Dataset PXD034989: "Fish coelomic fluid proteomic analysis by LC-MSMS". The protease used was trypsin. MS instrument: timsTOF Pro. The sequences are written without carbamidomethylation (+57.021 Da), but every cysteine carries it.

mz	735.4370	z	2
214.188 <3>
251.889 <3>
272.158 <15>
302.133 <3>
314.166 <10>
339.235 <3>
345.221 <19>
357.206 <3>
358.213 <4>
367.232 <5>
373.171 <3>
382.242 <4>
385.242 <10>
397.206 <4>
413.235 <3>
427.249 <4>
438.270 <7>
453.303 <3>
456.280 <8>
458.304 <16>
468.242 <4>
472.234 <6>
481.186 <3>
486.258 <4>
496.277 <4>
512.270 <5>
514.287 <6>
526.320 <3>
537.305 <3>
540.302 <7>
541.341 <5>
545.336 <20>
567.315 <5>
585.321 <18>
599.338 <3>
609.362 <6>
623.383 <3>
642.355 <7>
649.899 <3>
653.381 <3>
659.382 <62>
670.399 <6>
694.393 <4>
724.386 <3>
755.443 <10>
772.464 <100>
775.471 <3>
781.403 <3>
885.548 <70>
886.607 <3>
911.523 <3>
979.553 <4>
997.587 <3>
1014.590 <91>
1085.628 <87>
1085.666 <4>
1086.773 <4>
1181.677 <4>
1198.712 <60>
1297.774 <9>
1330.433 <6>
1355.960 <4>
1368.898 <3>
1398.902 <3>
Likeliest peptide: TAVLAELLNSLGLR
How sure: firm
Other possibilities: none in contention
Modifications: none; Formula: C65H116N18O20; Calculated mass: 1468.8613 Da; Intensity explained: 78%; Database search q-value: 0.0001; Precursor neutral mass: 1468.859 Da
Interpreted peaks:
214.188 <3> <n/a>
251.889 <3> <n/a>
272.158 <15> <b3+>
302.133 <3> <n/a>
314.166 <10> <n/a>
339.235 <3> <n/a>
345.221 <19> <y3+>
357.206 <3> <n/a>
358.213 <4> <n/a>
367.232 <5> <b4-H2O+>
373.171 <3> <n/a>
382.242 <4> <n/a>
385.242 <10> <b4+>
397.206 <4> <n/a>
413.235 <3> <internal VLAE>
427.249 <4> <n/a>
438.270 <7> <b5-H2O+>
453.303 <3> <n/a>
456.280 <8> <b5+>
458.304 <16> <y4+>
468.242 <4> <n/a>
472.234 <6> <n/a>
481.186 <3> <n/a>
486.258 <4> <n/a>
496.277 <4> <n/a>
512.270 <5> <n/a>
514.287 <6> <n/a>
526.320 <3> <n/a>
537.305 <3> <n/a>
540.302 <7> <n/a>
541.341 <5> <n/a>
545.336 <20> <y5+>
567.315 <5> <b6-H2O+>
585.321 <18> <b6+>
599.338 <3> <n/a>
609.362 <6> <n/a>
623.383 <3> <n/a>
642.355 <7> <y6-NH3+>
649.899 <3> <n/a>
653.381 <3> <n/a>
659.382 <62> <y6+>
670.399 <6> <n/a>
694.393 <4> <n/a>
724.386 <3> <n/a>
755.443 <10> <y7-NH3+>
772.464 <100> <y7+>
775.471 <3> <n/a>
781.403 <3> <n/a>
885.548 <70> <y8+>
886.607 <3> <n/a>
911.523 <3> <n/a>
979.553 <4> <n/a>
997.587 <3> <n/a>
1014.590 <91> <y9+>
1085.628 <87> <y10+>
1085.666 <4> <n/a>
1086.773 <4> <n/a>
1181.677 <4> <y11-NH3+>
1198.712 <60> <y11+>
1297.774 <9> <y12+>
1330.433 <6> <n/a>
1355.960 <4> <n/a>
1368.898 <3> <n/a>
1398.902 <3> <n/a>